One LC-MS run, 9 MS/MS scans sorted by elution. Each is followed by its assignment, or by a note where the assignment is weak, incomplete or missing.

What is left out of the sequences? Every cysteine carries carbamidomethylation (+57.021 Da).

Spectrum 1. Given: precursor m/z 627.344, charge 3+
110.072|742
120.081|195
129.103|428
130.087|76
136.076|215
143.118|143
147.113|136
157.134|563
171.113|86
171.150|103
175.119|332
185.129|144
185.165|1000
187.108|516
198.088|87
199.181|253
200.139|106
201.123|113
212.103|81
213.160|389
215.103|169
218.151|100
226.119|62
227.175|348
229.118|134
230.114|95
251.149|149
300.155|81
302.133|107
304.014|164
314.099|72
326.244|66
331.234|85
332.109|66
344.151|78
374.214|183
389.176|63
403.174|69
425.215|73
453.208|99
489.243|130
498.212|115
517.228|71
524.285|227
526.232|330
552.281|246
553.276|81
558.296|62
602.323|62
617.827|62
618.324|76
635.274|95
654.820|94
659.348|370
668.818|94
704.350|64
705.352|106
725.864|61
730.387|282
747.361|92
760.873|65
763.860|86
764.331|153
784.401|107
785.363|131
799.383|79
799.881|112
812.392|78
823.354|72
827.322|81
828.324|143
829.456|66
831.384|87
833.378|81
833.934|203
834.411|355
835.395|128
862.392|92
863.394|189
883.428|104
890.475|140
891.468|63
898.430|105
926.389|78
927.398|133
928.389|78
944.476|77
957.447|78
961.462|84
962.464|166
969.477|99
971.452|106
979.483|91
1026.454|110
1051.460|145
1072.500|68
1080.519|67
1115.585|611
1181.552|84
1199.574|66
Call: VIVSDLHPQYASTHLAK picked at isotope +1
Confidence in the match: very likely
Chemical formula: C85H135N23O25; Backbone bonds with an ion: 7 of 16; Precursor neutral mass: 1879.010 Da (M+1 peak); Residues whose order the peaks leave open: V1-I2, S4-H7, P8-Q9, Y10-H14
Marked peaks: 110.07: imm(H), 129.10: y1-H2O, 130.09: y1-NH3, 136.08: imm(Y), 147.11: y1, 185.17: a2, 200.14: y2-H2O, 201.12: y2-NH3, 213.16: b2, 218.15: y2, 302.13: internal VSD, 331.23: y3, 453.21: internal SDLH, 558.30: y10²⁺, 784.40: y14²⁺, 833.93: y15²⁺, 890.48: y8, 1115.59: y10

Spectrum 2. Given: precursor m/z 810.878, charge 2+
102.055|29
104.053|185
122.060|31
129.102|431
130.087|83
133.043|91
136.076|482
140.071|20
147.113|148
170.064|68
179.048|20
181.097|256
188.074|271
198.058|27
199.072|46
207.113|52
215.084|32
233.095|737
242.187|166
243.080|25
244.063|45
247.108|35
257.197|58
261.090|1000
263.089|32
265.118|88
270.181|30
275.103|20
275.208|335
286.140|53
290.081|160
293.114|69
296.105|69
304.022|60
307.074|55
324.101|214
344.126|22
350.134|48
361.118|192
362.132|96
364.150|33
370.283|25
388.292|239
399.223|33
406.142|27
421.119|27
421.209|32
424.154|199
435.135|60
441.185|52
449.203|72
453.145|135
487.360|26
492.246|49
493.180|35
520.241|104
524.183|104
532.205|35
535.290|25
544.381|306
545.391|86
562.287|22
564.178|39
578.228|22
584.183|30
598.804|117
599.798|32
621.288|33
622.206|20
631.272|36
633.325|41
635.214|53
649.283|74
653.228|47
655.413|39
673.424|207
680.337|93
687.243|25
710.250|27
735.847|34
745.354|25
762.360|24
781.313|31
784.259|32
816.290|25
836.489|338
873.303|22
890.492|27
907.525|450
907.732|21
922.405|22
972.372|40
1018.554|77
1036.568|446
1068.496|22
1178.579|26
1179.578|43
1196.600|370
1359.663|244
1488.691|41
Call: MEYCEAYEGVIKK picked at isotope +1
Confidence in the match: near certain
Chemical formula: C71H110N16O23S2; Backbone bonds with an ion: 11 of 12; Precursor neutral mass: 1619.741 Da (M+1 peak); Residues whose order the peaks leave open: M1-E2
Marked peaks: 102.06: imm(E), 104.05: imm(M), 129.10: y1-H2O, 130.09: y1-NH3, 133.04: imm(C(cam)), 136.08: imm(Y), 147.11: y1, 233.10: a2, 242.19: internal IK, 243.08: b2-H2O, 257.20: y2-H2O, 261.09: b2, 265.12: internal EY-CO, 270.18: internal GVI, 275.10: internal EY-H2O, 275.21: y2, 286.14: internal EGV, 290.08: internal CE, 293.11: internal EY, 296.11: internal YC-CO, 324.10: internal YC, 350.13: internal YEG, 361.12: internal CEA, 364.15: internal EAY, 370.28: y3-H2O, 388.29: y3, 399.22: internal EGVI, 406.14: b3-H2O, 424.15: b3, 435.14: internal EYC-H2O, 449.20: internal YEGV, 453.15: internal EYC, 487.36: y4, 524.18: internal YCEA, 544.38: y5, 584.18: b4, 598.80: y10²⁺, 655.41: y6-H2O, 673.42: y6, 680.34: y11²⁺, 735.85: y12-H2O²⁺, 784.26: b6, 836.49: y7, 890.49: y8-NH3, 907.53: y8, 1018.55: y9-H2O, 1036.57: y9, 1178.58: y10-H2O, 1179.58: y10-NH3, 1196.60: y10, 1359.66: y11

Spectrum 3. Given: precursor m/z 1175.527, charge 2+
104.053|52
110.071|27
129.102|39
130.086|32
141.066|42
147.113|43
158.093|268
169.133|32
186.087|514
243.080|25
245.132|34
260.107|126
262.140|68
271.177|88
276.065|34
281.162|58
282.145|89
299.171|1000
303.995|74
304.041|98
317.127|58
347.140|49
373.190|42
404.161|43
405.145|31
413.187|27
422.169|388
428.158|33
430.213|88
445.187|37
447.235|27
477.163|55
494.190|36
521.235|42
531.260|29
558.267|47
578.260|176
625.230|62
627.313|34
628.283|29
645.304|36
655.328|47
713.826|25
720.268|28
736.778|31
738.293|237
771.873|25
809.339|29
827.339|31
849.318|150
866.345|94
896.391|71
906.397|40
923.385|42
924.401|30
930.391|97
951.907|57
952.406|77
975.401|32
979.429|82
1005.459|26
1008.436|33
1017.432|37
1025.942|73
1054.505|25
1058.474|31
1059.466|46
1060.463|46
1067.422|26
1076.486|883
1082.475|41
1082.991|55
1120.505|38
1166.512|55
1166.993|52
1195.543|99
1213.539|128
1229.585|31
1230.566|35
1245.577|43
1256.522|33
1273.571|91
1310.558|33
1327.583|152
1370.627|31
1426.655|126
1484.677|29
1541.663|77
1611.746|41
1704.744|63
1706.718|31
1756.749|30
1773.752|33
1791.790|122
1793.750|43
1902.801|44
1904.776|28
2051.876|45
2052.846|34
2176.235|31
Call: NAIMQSYDVNHPLQCGVCDK picked at isotope +1
Confidence in the match: near certain
Chemical formula: C97H153N29O33S3; Backbone bonds with an ion: 18 of 19; Precursor neutral mass: 2349.039 Da (M+1 peak); Residues whose order the peaks leave open: N1-A2
Marked peaks: 104.05: imm(M), 110.07: imm(H), 129.10: y1-H2O, 130.09: y1-NH3, 147.11: y1, 158.09: a2, 186.09: b2, 245.13: internal IM, 260.11: internal MQ, 262.14: y2, 271.18: a3, 276.07: internal CD, 281.16: b3-H2O, 282.15: b3-NH3, 299.17: b3, 317.13: internal CGV, 347.14: internal MQS, 373.19: internal IMQ, 404.16: y3-H2O, 405.15: y3-NH3, 413.19: b4-NH3, 422.17: y3, 430.21: b4, 445.19: internal QCGV, 494.19: internal QSYD, 521.24: y4, 558.27: b5, 578.26: y5, 628.28: b6-NH3, 645.30: b6, 713.83: y12²⁺, 720.27: y6-H2O, 738.29: y6, 849.32: y7-NH3, 866.35: y7, 896.39: y15²⁺, 906.40: b16-NH3²⁺, 923.39: b8, 951.91: y16-NH3²⁺, 952.41: y16-NH3²⁺ isotope, 979.43: y8, 1017.43: y17-NH3²⁺, 1025.94: y17²⁺, 1058.47: y9-H2O, 1059.47: y9-NH3, 1060.46: y9-NH3 isotope, 1076.49: y9, 1082.48: y18²⁺, 1166.51: parent-NH3²⁺, 1195.54: y10-H2O, 1213.54: y10, 1256.52: b11-NH3, 1273.57: b11, 1310.56: y11-NH3, 1327.58: y11, 1370.63: b12, 1426.66: y12, 1541.66: y13, 1611.75: b14, 1704.74: y14, 1773.75: y15-H2O, 1791.79: y15, 1902.80: y16-NH3

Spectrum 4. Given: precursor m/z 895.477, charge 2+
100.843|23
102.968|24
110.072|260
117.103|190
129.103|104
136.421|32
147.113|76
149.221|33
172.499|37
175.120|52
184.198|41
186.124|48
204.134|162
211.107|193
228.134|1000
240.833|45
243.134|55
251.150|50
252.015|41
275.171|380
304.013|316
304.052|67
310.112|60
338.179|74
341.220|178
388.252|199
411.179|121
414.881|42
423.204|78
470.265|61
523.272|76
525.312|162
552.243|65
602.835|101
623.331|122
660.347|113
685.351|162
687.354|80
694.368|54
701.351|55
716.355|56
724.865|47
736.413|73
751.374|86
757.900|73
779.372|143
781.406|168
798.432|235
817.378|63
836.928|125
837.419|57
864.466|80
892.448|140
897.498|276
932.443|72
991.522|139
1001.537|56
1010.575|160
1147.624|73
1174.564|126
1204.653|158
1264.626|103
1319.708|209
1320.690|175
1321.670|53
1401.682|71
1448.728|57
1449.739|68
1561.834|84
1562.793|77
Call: VQLEN[Deamidated]GHIVLCHIAGK picked at isotope +1
Confidence in the match: very likely
Chemical formula: C78H129N23O23S; Backbone bonds with an ion: 14 of 15; Precursor neutral mass: 1788.939 Da (M+1 peak); Residues whose order the peaks leave open: V1-Q2
Marked peaks: 110.07: imm(H), 129.10: y1-H2O, 147.11: y1, 186.12: y2-H2O, 204.13: y2, 211.11: b2-NH3, 228.13: b2, 243.13: internal LE, 251.15: internal HI, 275.17: y3, 310.11: internal N[Deamidated]GH, 341.22: b3, 388.25: y4, 411.18: internal LCH, 470.27: b4, 525.31: y5, 602.84: y11²⁺, 660.35: y12²⁺, 685.35: y6, 701.35: b12²⁺, 716.36: y13-NH3²⁺, 724.87: y13²⁺, 751.37: a7, 757.90: b13²⁺, 779.37: b7, 781.41: y14²⁺, 798.43: y7, 836.93: y15-NH3²⁺, 892.45: b8, 897.50: y8, 991.52: b9, 1010.58: y9, 1147.62: y10, 1204.65: y11, 1264.63: b11, 1319.71: y12, 1401.68: b12, 1448.73: y13, 1449.74: y13 isotope, 1561.83: y14

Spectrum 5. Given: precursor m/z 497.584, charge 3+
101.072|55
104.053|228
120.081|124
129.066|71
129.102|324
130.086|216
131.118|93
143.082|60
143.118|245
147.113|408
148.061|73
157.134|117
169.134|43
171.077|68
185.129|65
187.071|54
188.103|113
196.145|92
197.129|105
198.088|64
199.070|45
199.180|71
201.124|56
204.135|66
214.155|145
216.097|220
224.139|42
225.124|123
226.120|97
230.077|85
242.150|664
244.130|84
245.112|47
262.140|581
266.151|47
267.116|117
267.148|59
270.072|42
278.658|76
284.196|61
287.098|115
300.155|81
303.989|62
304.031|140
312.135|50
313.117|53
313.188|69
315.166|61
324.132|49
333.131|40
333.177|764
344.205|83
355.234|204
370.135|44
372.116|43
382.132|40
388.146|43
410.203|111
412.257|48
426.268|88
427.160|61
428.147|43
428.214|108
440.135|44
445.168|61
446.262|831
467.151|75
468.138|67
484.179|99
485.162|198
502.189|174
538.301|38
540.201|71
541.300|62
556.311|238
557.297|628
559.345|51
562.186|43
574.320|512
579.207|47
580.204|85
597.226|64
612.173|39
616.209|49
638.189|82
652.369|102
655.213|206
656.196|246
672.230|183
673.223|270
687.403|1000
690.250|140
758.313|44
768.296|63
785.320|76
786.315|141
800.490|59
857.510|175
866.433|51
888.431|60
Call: NTNDGMGIIQIADK picked at isotope +1
Confidence in the match: near certain
Chemical formula: C61H104N18O23S; Backbone bonds with an ion: 11 of 13; Precursor neutral mass: 1489.730 Da (M+1 peak); Residues whose order the peaks leave open: N1-T2, N3-D4
Marked peaks: 101.07: imm(Q), 104.05: imm(M), 129.10: y1-H2O, 130.09: y1-NH3, 147.11: y1, 157.13: internal IA-CO, 185.13: internal IA, 187.07: internal AD, 188.10: a2, 198.09: b2-H2O, 199.07: b2-NH3, 214.16: internal IQ-CO, 216.10: b2, 230.08: internal ND, 242.15: internal IQ, 244.13: y2-H2O, 245.11: y2-NH3, 262.14: y2, 278.66: y5-H2O²⁺, 284.20: internal GII, 287.10: internal NDG, 300.16: internal IAD, 313.12: b3-NH3, 313.19: internal QIA, 315.17: y3-H2O, 333.18: y3, 344.21: y6²⁺, 355.23: internal IIQ, 388.15: internal TNDG, 412.26: internal GIIQ, 426.27: internal IQIA, 427.16: b4-H2O, 428.21: internal QIAD, 445.17: b4, 446.26: y4, 484.18: b5-H2O, 485.16: b5-NH3, 502.19: b5, 556.31: y5-H2O, 557.30: y5-NH3, 574.32: y5, 616.21: b6-NH3, 673.22: b7-NH3, 687.40: y6, 690.25: b7, 785.32: b8-H2O, 786.32: b8-NH3, 800.49: y7, 857.51: y8

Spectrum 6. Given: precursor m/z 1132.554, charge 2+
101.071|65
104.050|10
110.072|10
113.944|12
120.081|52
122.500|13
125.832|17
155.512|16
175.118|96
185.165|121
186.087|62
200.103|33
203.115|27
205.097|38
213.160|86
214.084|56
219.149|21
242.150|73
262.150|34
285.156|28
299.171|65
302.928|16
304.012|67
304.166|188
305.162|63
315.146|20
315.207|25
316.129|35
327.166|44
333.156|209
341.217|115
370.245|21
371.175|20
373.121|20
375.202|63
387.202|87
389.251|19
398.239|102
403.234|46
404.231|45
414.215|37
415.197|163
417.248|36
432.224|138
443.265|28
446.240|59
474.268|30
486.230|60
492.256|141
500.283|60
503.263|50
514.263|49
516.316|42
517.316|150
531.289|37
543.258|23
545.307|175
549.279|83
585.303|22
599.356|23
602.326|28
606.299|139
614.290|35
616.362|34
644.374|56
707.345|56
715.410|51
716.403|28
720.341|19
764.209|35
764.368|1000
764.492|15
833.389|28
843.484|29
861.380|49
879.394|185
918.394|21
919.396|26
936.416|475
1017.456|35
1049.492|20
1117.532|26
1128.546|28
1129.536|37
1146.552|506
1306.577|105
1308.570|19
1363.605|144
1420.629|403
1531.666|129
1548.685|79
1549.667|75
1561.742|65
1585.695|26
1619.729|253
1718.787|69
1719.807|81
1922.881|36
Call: VIQGFVAQGGCPIGN[Deamidated]GTGGPGYR picked at isotope +1
Confidence in the match: very likely
Chemical formula: C98H151N29O31S; Backbone bonds with an ion: 19 of 22; Precursor neutral mass: 2263.093 Da (M+1 peak); Residues whose order the peaks leave open: V1-I2, P20-Y22
Marked peaks: 101.07: imm(Q), 120.08: imm(F), 175.12: y1, 185.17: a2, 186.09: internal QG, 200.10: internal AQ, 205.10: internal GF, 213.16: b2, 242.15: internal IQ, 299.17: internal IQG, 304.17: internal GFV, 333.16: internal QGF, 341.22: b3, 370.25: a4, 371.18: internal CPI, 375.20: internal GFVA, 398.24: b4, 432.22: internal QGFV, 446.24: internal IQGF, 492.26: y4, 517.32: a5, 545.31: b5, 549.28: y5, 606.30: y6, 644.37: b6, 707.35: y7, 715.41: b7, 764.37: y8, 861.38: y9-H2O, 879.39: y9, 918.39: y10-H2O, 919.40: y10-NH3, 936.42: y10, 1017.46: y21-NH3²⁺, 1049.49: y11, 1117.53: b11, 1128.55: y12-H2O, 1129.54: y12-NH3, 1146.55: y12, 1306.58: y13, 1363.61: y14, 1420.63: y15, 1531.67: y16-NH3, 1548.69: y16, 1619.73: y17, 1718.79: y18, 1922.88: y20

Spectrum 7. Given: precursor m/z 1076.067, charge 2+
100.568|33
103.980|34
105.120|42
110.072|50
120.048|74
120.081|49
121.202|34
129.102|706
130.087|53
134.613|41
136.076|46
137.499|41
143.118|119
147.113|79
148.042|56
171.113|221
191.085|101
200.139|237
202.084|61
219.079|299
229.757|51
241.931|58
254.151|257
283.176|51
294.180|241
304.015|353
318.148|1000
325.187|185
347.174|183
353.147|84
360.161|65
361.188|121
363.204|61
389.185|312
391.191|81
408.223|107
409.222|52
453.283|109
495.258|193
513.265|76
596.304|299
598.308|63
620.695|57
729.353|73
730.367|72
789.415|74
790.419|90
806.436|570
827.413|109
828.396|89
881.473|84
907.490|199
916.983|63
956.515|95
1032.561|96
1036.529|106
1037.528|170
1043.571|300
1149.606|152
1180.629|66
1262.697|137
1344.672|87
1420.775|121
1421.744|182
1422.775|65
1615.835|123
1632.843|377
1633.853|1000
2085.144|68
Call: GLM[Oxidation]AKPDGTIIETPITSNFK picked at isotope +2
Confidence in the match: near certain
Chemical formula: C95H157N23O31S; Backbone bonds with an ion: 15 of 19; Precursor neutral mass: 2150.119 Da (M+2 peak); Residues whose order the peaks leave open: G1-L2, P6-D7, G8-T9, P14-I15
Marked peaks: 120.08: imm(F), 129.10: y1-H2O, 130.09: y1-NH3, 143.12: a2, 147.11: y1, 171.11: b2, 191.09: internal M[Oxidation]A-CO, 200.14: internal AK, 202.08: internal SN, 219.08: internal M[Oxidation]A, 254.15: b3-CH4SO, 294.18: y2, 318.15: b3, 325.19: b4-CH4SO, 347.17: internal M[Oxidation]AK, 361.19: a4, 389.19: b4, 391.19: y3-NH3, 408.22: y3, 453.28: b5-CH4SO, 495.26: y4, 513.27: internal PITSN, 596.30: y5, 729.35: b7, 789.42: y7-NH3, 790.42: y7-NH3 isotope, 806.44: y7, 907.49: y8, 1036.53: y9, 1037.53: y9 isotope, 1149.61: y10, 1262.70: y11, 1420.78: y13, 1615.84: y15-NH3, 1632.84: y15, 1633.85: y15 isotope

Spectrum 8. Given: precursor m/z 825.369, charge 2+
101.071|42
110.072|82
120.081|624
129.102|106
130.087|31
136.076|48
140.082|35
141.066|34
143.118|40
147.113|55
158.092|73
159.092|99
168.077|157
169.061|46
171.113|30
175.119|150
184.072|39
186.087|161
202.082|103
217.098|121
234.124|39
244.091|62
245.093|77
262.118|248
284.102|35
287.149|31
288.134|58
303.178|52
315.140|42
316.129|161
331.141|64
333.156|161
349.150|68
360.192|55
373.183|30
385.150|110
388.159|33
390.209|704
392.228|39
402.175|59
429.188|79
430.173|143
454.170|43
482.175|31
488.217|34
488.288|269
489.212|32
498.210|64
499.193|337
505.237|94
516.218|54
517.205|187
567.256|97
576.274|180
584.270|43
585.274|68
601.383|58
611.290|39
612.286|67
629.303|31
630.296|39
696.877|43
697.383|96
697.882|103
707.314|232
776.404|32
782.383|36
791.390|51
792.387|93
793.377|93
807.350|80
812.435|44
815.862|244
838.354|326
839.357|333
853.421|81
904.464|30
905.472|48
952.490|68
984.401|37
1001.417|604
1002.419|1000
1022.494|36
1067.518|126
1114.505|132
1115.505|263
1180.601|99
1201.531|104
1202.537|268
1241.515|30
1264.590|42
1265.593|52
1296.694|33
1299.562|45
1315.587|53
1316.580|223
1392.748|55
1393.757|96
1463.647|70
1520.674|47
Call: QGFNSIYMMADSGAR picked at isotope +2
Confidence in the match: near certain
Chemical formula: C69H106N20O23S2; Backbone bonds with an ion: 12 of 14; Precursor neutral mass: 1648.723 Da (M+2 peak); Residues whose order the peaks leave open: Q1-G2, G13-A14
Marked peaks: 101.07: a1, 120.08: imm(F), 136.08: imm(Y), 158.09: a2, 168.08: b2-H2O, 169.06: b2-NH3, 175.12: y1, 184.07: internal NS-H2O, 186.09: b2, 202.08: internal NS, 234.12: internal FN-CO, 262.12: internal FN, 303.18: y3, 316.13: b3-NH3, 331.14: internal FNS-H2O, 333.16: b3, 349.15: internal FNS, 373.18: y4-NH3, 390.21: y4, 429.19: b4-H2O, 430.17: b4-NH3, 505.24: y5, 516.22: b5-H2O, 517.21: b5-NH3, 576.27: y6, 629.30: b6-H2O, 707.31: y7, 838.35: y8, 839.36: y8 isotope, 984.40: y9-NH3, 1001.42: y9, 1002.42: y9 isotope, 1114.51: y10, 1115.51: y10 isotope, 1201.53: y11, 1202.54: y11 isotope, 1315.59: y12, 1316.58: y12 isotope

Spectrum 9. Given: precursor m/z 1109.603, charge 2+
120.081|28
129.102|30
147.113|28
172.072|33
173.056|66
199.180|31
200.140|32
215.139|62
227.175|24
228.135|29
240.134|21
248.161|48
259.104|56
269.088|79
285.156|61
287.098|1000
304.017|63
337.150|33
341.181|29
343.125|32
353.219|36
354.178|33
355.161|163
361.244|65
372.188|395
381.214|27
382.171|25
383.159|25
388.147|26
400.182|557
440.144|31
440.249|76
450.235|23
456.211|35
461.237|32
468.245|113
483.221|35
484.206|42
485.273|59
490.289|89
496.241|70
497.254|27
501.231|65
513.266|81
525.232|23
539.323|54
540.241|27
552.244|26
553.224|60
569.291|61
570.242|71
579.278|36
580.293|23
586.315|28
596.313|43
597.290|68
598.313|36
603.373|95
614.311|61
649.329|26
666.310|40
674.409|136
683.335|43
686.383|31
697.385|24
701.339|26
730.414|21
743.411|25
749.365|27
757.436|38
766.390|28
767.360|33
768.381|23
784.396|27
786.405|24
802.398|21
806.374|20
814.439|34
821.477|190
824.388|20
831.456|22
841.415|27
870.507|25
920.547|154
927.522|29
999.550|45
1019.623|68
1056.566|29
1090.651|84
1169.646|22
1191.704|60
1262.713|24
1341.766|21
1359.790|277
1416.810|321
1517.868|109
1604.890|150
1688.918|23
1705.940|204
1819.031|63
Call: N[Deamidated]GNIITSTGPATAVVFALELTK
Confidence in the match: toss-up
Could also be: NGN[Deamidated]IITSTGPATAVVFALELTK, long shot
Precursor neutral mass: 2217.191 Da
Marked peaks (best match): 120.08: imm(F), 129.10: y1-H2O, 147.11: y1, 172.07: internal GN, 173.06: b2, 199.18: internal II-CO, 200.14: internal NI-CO, 215.14: internal IT, 227.18: internal II, 228.14: internal NI, 248.16: y2, 259.10: a3, 269.09: b3-H2O, 285.16: internal GNI, 287.10: b3, 341.18: internal PATA, 361.24: y3, 372.19: a4, 382.17: b4-H2O, 383.16: b4-NH3, 400.18: b4, 440.25: internal PATAV, 461.24: internal FALE, 485.27: a5, 490.29: y4, 496.24: b5-NH3, 513.27: b5, 539.32: internal PATAVV, 597.29: b6-NH3, 603.37: y5, 614.31: b6, 674.41: y6, 683.34: b7-H2O, 701.34: b7, 802.40: b8, 821.48: y7, 841.42: b9-H2O, 920.55: y8, 1019.62: y9, 1090.65: y10, 1191.70: y11, 1341.77: y13-H2O, 1359.79: y13, 1416.81: y14, 1517.87: y15, 1604.89: y16, 1688.92: y17-NH3, 1705.94: y17, 1819.03: y18

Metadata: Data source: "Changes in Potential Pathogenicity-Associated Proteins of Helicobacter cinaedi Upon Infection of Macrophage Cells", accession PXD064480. Sample organism: Helicobacter cinaedi CCUG 18818 = ATCC BAA-847. Bacterial cells lysed in SDS/urea, reduced with DTT, alkylated with iodoacetamide, trypsin digested, StageTip desalted; nanoLC on 50 cm C18 column, Q Exactive HF-X DDA top-15 HCD; Mascot and X! Tandem search. Sample conditions: strain: ATCC BAA-847. enzyme=trypsin.